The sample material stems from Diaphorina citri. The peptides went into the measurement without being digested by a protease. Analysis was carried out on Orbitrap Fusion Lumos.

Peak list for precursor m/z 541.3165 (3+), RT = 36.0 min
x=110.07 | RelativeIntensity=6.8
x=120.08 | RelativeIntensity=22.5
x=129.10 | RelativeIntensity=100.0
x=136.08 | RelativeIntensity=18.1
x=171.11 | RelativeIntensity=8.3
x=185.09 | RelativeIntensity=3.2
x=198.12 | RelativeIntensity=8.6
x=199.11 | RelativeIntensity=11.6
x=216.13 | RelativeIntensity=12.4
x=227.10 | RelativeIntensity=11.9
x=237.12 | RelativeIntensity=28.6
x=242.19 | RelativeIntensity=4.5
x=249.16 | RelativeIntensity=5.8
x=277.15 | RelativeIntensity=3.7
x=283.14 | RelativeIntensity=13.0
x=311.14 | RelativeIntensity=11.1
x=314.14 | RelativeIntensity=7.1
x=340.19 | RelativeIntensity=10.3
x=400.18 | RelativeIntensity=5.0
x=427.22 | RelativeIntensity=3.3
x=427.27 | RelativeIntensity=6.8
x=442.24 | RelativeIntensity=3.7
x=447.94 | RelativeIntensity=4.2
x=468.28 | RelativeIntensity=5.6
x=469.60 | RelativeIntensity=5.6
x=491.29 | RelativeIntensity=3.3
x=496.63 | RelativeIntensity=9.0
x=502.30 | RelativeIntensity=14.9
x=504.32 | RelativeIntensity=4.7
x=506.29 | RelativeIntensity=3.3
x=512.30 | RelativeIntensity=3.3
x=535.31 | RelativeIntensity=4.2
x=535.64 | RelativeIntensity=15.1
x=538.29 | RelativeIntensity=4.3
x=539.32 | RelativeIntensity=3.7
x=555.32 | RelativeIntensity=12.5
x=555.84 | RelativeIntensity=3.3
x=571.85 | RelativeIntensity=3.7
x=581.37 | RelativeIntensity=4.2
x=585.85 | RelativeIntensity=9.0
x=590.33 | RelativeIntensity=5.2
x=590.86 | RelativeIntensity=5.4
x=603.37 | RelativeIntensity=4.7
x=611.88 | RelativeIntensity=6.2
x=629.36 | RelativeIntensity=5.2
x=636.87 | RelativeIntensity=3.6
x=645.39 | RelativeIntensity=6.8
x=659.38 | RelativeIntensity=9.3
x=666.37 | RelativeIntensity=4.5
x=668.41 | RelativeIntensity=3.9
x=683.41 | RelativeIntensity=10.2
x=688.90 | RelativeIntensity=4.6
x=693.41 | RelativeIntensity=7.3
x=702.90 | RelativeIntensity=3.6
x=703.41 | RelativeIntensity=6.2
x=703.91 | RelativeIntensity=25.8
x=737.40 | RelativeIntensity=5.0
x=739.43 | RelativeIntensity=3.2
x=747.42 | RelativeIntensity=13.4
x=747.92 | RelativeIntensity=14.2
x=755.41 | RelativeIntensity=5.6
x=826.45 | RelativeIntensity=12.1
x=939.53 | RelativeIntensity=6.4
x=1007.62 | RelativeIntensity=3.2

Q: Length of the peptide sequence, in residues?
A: It has 14 residues.

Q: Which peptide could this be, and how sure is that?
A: {"KSPELKIANKIYFA": "99%"}

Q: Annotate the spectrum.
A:
y2: 237.12
y3: 400.18
y6: 755.41
y7: 826.45
y8: 939.53
y10(2+): 590.86
y12(2+): 703.91
y12(3+): 469.60
y13(2+): 747.42
b2: 216.13
b5: 555.32
b6: 683.41
b9(2+): 491.29
b11(2+): 611.88
b12(2+): 693.41
b2-18: 198.12
b2-17: 199.11
b5-17: 538.29
prec-18(3+): 535.31
prec-17(3+): 535.64
internal SP: 185.09
internal PE: 227.10
internal LK: 242.19
internal IY-28: 249.16
internal IY: 277.15
internal YF-28: 283.14
internal YF: 311.14
internal PEL: 340.19
internal SPEL: 427.22
internal PELK: 468.28
internal PELKI: 581.37
imm F: 120.08
imm Y: 136.08
y13(2+) isotope: 747.92